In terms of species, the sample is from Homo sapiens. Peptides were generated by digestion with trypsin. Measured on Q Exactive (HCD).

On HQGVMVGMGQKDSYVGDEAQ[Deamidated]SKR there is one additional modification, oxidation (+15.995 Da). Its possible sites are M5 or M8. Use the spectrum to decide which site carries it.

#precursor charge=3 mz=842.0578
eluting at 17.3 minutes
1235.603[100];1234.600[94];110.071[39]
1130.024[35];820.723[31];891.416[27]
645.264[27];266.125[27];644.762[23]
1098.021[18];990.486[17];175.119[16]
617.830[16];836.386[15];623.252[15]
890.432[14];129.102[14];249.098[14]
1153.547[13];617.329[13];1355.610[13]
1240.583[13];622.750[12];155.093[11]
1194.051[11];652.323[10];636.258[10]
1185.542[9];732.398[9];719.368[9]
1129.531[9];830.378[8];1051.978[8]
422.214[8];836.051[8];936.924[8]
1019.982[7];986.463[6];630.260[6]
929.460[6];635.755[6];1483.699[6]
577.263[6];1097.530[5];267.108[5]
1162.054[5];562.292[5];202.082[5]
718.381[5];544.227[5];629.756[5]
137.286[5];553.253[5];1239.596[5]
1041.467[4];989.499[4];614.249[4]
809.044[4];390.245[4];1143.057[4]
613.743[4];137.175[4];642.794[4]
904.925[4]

It is on M8, making the peptide HQGVMVGM[Oxidation]GQKDSYVGDEAQ[Deamidated]SKR. The modification must be on M8, not on M5, to fit b6 at 652.323, y17^2+ at 936.924 and y18^2+ at 986.463.

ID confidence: fairly high
Fragment annotation: 110.071: imm H, 175.119: y1, 249.098: b2-NH3, 266.125: b2, 390.245: y3, 422.214: b4, 553.253: b5, 642.794: b12^2+, 652.323: b6, 719.368: y6, 820.723: prec-CH4SO^3+, 836.051: prec-H2O^3+, 836.386: prec-NH3^3+, 891.416: y8, 904.925: y17-CH4SO^2+, 936.924: y17^2+, 986.463: y18^2+, 990.486: y9, 1019.982: y19-CH4SO^2+, 1041.467: b10, 1051.978: y19^2+, 1098.021: y21-CH4SO^2+, 1130.024: y21^2+, 1153.547: y10, 1162.054: y22-CH4SO^2+, 1185.542: y22-NH3^2+, 1194.051: y22^2+, 1240.583: y11, 1355.610: y12, 1483.699: y13